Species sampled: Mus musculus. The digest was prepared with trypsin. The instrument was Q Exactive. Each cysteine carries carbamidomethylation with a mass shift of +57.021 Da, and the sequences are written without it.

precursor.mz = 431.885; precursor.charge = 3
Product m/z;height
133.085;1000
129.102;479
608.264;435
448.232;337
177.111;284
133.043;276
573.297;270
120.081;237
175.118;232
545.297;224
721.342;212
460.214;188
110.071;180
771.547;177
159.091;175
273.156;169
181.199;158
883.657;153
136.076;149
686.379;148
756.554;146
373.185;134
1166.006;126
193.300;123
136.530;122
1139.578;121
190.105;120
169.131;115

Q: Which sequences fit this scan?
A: TDRSILCCLR [0.99]

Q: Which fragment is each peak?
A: 133.043: C(cam) immonium; 175.118: y1; 373.185: b3; 448.232: y3; 460.214: b4; 573.297: b5; 608.264: y4; 686.379: b6; 721.342: y5

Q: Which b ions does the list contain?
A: b3, b4, b5 and b6.

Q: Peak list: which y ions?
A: y1, y3, y4 and y5.

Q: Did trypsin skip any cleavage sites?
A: The number of missed sites is 1: after R3.